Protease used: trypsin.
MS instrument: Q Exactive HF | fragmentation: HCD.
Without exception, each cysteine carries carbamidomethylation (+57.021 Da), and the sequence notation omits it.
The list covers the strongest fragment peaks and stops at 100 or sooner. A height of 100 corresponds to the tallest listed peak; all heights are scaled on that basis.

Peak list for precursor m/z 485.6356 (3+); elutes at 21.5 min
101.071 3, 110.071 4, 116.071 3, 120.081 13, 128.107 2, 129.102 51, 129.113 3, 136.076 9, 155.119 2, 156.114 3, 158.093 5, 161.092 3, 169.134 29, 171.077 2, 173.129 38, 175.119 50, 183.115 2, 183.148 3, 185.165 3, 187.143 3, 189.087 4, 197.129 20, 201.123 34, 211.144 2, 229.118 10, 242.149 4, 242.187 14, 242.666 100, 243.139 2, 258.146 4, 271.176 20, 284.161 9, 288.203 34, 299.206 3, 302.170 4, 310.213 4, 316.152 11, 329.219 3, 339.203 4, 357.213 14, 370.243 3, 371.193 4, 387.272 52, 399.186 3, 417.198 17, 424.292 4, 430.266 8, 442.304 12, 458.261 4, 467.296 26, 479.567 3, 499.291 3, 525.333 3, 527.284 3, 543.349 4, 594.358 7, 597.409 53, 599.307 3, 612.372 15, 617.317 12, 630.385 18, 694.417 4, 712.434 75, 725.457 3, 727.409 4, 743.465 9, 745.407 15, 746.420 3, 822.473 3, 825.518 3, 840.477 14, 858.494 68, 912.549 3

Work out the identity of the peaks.
175.12  y1+
288.20  y2+
387.27  y3+
242.67  y4++
597.41  y5+
299.21  y5++
712.43  y6+
825.52  y7+
912.55  y8+
242.19  b2+
442.30  b4+
543.35  b5+
630.39  b6+
743.47  b7+
858.49  b8+
158.09  y1-NH3+
271.18  y2-NH3+
370.24  y3-NH3+
467.30  y4-NH3+
694.42  y6-H2O+
424.29  b4-H2O+
525.33  b5-H2O+
612.37  b6-H2O+
725.46  b7-H2O+
840.48  b8-H2O+
161.09  int. TS-CO
169.13  int. PV-CO
171.08  int. TS-H2O
173.13  int. TV-CO
183.12  int. TV-H2O
183.15  int. LP-CO
189.09  int. TS
197.13  int. PV
201.12  int. TV
211.14  int. LP
229.12  int. LD
284.16  int. TVT-H2O
302.17  int. TVT
310.21  int. LPV
316.15  int. SLD
329.22  int. KTV
417.20  int. TSLD
430.27  int. KTVT
129.11  imm R

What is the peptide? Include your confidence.
1. IKTVTSLDLPVLR - high, 95%

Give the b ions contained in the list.
b2, b4, b5, b6, b7 and b8.

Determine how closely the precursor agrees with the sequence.
By calculation the m/z is 485.6362, which means an error of -1.3 ppm.

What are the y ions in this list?
y1, y2, y3, y4, y5, y6, y7 and y8.

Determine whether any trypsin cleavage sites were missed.
Total missed: 1 (after K2).